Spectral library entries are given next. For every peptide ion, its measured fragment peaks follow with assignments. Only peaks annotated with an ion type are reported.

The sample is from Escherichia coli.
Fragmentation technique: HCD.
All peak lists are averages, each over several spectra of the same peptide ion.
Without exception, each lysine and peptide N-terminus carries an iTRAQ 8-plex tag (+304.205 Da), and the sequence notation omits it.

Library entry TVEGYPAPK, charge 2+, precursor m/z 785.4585
[136.0767,21] imm. Y
[305.2121,33] whole tag
[406.2601,34] b1
[451.3189,40] y1
[487.3181,14] b2-H2O
[505.3289,21] b2
[548.3726,100] y2
[634.3737,24] b3
[691.3965,35] b4
[716.4657,42] y4
[826.4669,26] a5
[854.4600,38] b5
[1022.5489,17] b7
Estimated confidence: 0.99

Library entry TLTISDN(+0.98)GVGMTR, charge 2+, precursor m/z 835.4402
[104.0535,3] imm. M
[157.0976,3] internal-GV
[158.0927,4] y1-NH3
[175.1194,21] y1
[259.1408,10] y2-NH3
[276.1673,4] y2
[305.2103,7] whole tag
[406.2585,24] b1
[447.2037,4] y4-NH3
[464.2301,5] y4
[491.3476,4] a2
[501.3318,5] b2-H2O
[602.3843,8] b3-H2O
[603.2948,4] y6-NH3
[620.3178,100] y6
[715.4644,4] b4-H2O
[717.3371,7] y7-H2O
[718.3286,5] y7-NH3
[733.4758,6] b4
[735.3473,38] y7
[820.5105,3] b5
[826.4352,11] p-H2O^2+
[850.3738,4] y8
[935.5349,9] b6
[937.4038,14] y9
[1107.5740,4] b8
[1151.5397,15] y11
[1264.6260,16] y12
Estimated confidence: 0.99

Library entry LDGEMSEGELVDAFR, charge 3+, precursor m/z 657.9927
[102.0562,78] imm. E
[104.0541,86] imm. M
[158.0939,21] y1-NH3
[175.1207,74] y1
[305.1650,16] y2-NH3
[305.2119,40] whole tag
[393.2279,79] y3
[418.2977,45] b1
[508.2558,55] y4
[533.3263,54] b2
[590.3480,28] b3
[607.3263,54] y5
[691.3963,21] a4
[719.3921,100] b4
[720.4041,72] y6
[822.4427,22] a5
[849.4540,15] y7
[850.4355,32] b5
[906.4777,53] y8
[919.4563,21] b6-H2O
[1122.5503,17] y10
[1123.5514,18] y10 isotope
Estimated confidence: 0.99

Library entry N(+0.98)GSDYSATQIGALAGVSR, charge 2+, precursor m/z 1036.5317
[175.1197,19] y1
[262.1529,5] y2
[305.2113,23] whole tag
[418.2452,7] y4
[420.2381,100] b1
[489.2808,8] y5
[602.3660,6] y6
[679.3160,18] b4
[730.4227,14] y8
[1027.5344,9] p-H2O^2+
[1072.6119,7] y11
[1143.6500,6] y12
[1230.6959,8] y13
[1393.7505,25] y14
[1652.8365,56] y17
Estimated confidence: 0.99